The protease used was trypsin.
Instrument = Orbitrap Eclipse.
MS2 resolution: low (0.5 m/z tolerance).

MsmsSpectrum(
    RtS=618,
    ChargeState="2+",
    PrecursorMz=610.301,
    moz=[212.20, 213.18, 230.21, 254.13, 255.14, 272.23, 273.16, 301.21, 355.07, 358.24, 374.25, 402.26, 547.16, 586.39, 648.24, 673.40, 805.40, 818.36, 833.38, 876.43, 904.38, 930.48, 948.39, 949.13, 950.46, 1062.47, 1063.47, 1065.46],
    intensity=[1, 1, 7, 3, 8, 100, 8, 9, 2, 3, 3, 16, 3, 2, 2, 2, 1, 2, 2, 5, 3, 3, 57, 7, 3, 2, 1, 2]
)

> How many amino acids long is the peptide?
9 residues in total.

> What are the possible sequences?
#1 [TMT6plex]-ATPSSC[Carbamidomethyl]DPR: near certain

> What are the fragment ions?
| m/z | ion |
|---|---|
| 272.23 | y2 |
| 547.16 | y4 |
| 818.36 | y7 |
| 301.21 | b1 |
| 402.26 | b2 |
| 586.39 | b4 |
| 673.40 | b5 |
| 833.38 | b6 |
| 948.39 | b7 |
| 254.13 | y2-H2O |
| 255.14 | y2-NH3 |
| 930.48 | b7-H2O |
| 374.25 | a2 |

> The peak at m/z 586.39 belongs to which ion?
The peak at m/z 586.39 is b4: the first 4 residues (ATPS), charge 1+.

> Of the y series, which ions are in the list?
y2, y4 and y7.